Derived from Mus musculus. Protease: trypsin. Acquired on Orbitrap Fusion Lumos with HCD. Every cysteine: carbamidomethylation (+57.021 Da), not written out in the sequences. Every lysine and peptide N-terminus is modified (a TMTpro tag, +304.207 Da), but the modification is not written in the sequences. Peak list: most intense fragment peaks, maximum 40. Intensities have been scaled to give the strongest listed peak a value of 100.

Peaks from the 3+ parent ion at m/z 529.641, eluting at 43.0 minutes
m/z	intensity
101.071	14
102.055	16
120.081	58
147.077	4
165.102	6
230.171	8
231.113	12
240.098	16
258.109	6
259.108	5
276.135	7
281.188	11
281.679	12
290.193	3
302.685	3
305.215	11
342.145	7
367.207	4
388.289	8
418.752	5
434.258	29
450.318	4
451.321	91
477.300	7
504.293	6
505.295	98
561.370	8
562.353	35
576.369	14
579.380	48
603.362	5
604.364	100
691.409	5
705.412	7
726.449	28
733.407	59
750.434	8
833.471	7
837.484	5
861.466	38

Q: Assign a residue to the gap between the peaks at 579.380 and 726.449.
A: The residue matching the gap of 147.069 is phenylalanine (F), residue mass 147.068.

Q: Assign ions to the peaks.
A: Imm-Q = 101.071, Imm-E = 102.055, Imm-F = 120.081, internal EQ-18 = 240.098, internal EQ = 258.109, internal QF = 276.135, y2-17^2+ = 281.679, y2^2+ = 290.193, whole tag = 305.215, b1 = 434.258, y1 = 451.321, a2 = 477.300, b2 = 505.295, y2-18 = 561.370, y2-17 = 562.353, a3 = 576.369, y2 = 579.380, b3 = 604.364, a4 = 705.412, y3 = 726.449, b4 = 733.407, a5 = 833.471, y4-17 = 837.484, b5 = 861.466

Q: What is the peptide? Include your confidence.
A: EAVEQFQK
P(correct): 99%

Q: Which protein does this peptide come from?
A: Apolipoprotein A-IV (Apoa4, P06728), residues 44 to 51.

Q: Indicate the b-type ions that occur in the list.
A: b1, b2, b3, b4 and b5.

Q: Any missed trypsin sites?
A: None were missed.

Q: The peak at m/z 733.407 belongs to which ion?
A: Ion: b4. m/z: 733.407. Corresponds to the first 4 residues (EAVE), charge 1+.